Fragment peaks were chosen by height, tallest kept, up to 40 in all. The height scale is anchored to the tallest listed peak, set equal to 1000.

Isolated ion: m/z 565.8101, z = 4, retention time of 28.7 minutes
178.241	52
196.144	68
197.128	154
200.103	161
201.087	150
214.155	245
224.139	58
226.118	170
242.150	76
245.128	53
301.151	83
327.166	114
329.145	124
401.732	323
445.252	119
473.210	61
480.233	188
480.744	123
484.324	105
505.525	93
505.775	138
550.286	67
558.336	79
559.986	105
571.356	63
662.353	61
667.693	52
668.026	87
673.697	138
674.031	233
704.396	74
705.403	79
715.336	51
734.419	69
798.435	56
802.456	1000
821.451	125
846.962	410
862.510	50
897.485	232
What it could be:
* QLPQTPSTPRPHVSYSPVIR: highly likely
Modifications: none | Elemental formula: C101H162N30O29 | Calculated monoisotopic mass: 2259.2124 Da | Mass error: -0.5 ppm | Matched intensity: 39% | Species: Homo sapiens | Neutral mass: 2259.211 Da | Residues the ladder does not order: Q1-L2, P3-Q4, S7-T8, P9-V13, P17-R20
Ion assignments: 484.324 is y4, 571.356 is y5, 734.419 is y6, 821.451 is y7, 704.396 is y12^2, 798.435 is y14^2, 846.962 is y15^2, 897.485 is y16^2, 673.697 is y18^3, 505.525 is y18^4, 242.150 is b2, 224.139 is b2-H2O, 214.155 is a2, 327.166 is internal PQT, 505.775 is y18^4 iso1, 674.031 is y18^3 iso1
Another precursor seems to contribute: GAAEPFLAQAR, charge 2, m/z 565.80; its peaks: 200.103 is b3, 329.145 is b4, 445.252 is y4, 558.336 is y5, 705.403 is y6, 802.456 is y7

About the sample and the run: Source species: Homo sapiens. Sample conditions: material: post mortem brain cortex. Digestion: trypsin. Mass spectrometer Orbitrap Fusion Lumos, fragmentation HCD.